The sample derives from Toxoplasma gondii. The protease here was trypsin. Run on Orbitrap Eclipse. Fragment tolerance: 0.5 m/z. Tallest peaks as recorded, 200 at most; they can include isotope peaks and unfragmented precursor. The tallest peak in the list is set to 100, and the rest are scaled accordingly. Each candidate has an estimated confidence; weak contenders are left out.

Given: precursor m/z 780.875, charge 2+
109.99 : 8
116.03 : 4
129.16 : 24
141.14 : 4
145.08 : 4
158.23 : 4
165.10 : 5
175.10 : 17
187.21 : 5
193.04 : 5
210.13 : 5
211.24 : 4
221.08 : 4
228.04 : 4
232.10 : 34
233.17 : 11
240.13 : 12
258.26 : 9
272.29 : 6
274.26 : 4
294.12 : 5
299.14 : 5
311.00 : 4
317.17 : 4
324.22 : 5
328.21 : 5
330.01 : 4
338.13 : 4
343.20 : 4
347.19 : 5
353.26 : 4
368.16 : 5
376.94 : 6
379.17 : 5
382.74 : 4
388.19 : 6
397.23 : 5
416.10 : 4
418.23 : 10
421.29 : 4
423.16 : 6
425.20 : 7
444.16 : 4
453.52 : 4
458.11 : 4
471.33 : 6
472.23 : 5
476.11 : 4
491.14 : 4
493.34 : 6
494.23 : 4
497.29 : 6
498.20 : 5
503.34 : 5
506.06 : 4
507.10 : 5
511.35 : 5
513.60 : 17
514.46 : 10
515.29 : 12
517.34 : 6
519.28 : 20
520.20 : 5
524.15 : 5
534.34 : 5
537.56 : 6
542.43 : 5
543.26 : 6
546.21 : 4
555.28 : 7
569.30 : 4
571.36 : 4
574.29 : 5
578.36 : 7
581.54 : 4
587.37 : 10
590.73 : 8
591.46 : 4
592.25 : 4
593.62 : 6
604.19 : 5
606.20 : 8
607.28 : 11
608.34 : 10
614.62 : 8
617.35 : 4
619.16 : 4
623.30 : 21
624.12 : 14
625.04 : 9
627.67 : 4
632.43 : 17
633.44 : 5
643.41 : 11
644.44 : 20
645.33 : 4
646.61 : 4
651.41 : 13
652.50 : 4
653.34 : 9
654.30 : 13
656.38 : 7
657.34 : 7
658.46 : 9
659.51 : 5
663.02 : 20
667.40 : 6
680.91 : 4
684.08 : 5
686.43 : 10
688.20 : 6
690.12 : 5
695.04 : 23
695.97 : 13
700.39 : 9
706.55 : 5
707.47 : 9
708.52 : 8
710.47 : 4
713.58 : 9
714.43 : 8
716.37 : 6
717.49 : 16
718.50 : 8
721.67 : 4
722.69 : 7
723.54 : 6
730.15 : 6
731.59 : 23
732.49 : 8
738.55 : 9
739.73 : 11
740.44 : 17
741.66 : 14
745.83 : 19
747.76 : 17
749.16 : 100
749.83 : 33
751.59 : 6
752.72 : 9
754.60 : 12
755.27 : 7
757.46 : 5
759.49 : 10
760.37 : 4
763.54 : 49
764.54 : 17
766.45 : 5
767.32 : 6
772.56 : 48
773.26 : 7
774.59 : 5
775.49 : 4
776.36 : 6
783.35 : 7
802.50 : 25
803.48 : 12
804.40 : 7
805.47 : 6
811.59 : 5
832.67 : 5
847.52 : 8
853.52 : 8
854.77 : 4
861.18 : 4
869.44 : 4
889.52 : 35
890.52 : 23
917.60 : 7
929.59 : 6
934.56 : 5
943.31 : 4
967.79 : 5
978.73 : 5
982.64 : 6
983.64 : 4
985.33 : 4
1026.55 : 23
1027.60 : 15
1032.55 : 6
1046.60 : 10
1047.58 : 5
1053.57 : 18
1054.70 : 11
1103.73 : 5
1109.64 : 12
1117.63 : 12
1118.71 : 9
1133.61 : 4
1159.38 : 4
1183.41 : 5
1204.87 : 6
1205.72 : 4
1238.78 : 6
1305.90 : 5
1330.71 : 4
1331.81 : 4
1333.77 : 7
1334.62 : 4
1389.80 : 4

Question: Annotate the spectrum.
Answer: 889.52 y9; 232.10 y2 or a3; 802.50 y8; 890.52 y9 isotope; 1026.55 y10; 695.04 y14^2; 519.28 y5; 175.10 y1; 632.43 y6; 1027.60 y10 isotope; 654.30 b7-H2O; 651.41 y13^2; 803.48 y8 isotope; 587.37 y11^2; 418.23 y4; 109.99 immonium H; 388.19 b5; 517.34 b6-H2O; 347.19 y3; 299.14 b4-H2O; 520.20 y5 isotope; 633.44 y6 isotope; 317.17 b4; 145.08 a2

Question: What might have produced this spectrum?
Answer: ATSGAM[+15.9949]HSAVLTADGR
How sure: confident, 99%

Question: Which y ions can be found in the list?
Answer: y1, y3, y4, y5, y6, y8, y9, y10, y11, y13 and y14.